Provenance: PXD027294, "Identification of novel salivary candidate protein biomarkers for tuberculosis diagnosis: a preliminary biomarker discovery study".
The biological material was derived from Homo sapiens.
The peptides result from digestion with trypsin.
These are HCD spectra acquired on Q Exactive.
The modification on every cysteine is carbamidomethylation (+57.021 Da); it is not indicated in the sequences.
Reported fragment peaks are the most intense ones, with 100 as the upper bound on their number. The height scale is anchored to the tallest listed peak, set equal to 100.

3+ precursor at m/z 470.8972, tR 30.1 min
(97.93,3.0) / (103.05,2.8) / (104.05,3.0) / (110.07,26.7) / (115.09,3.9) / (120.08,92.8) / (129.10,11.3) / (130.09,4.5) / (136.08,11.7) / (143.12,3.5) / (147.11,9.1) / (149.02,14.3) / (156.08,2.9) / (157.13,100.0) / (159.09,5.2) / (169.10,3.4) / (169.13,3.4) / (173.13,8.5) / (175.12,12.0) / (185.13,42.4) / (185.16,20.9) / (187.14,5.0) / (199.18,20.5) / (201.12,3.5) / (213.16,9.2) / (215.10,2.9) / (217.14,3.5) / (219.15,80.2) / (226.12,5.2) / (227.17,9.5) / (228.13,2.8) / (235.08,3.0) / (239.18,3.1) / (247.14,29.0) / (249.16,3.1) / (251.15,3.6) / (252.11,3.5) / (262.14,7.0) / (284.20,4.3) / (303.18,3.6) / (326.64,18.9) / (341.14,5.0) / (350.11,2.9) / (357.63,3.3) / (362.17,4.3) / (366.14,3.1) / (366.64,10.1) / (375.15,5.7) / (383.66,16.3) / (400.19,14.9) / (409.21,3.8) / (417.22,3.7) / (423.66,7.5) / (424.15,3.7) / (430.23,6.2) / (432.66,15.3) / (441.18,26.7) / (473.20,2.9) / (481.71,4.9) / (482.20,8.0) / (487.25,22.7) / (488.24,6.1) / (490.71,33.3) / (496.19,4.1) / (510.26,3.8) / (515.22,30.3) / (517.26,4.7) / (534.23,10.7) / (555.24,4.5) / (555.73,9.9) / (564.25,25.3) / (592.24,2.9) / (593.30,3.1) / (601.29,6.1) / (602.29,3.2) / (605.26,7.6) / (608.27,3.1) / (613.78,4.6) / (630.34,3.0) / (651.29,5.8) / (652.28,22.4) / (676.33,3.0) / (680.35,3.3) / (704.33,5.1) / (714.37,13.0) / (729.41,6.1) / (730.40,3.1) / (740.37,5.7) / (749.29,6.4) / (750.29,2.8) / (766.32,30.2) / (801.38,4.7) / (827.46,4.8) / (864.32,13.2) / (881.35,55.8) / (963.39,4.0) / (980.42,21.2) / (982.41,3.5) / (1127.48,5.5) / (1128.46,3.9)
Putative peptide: ALVFVDNHDN[Ammonia-loss]QR 70% / none of these 30%
Ions assigned:
110.07,H immonium
120.08,F immonium
157.13,a2
175.12,y1
185.13,b2
185.16,int LV-CO
213.16,int LV
215.10,int VD
219.15,int VF-CO
247.14,int VF
252.11,int NH
284.20,b3
303.18,y2
326.64,y5++
350.11,int HDN[Ammonia-loss]
362.17,int FVD
375.15,y6-NH3++
383.66,y6++
400.19,y3
432.66,y7-NH3++
441.18,y7++
481.71,y8-H2O++
482.20,y8-NH3++
490.71,y8++
515.22,y4
555.24,y9-H2O++
555.73,y9-NH3++
564.25,y9++
605.26,y10-NH3++
613.78,y10++
652.28,y5
749.29,y6-NH3
766.32,y6
864.32,y7-NH3
881.35,y7
963.39,y8-NH3
980.42,y8
1127.48,y9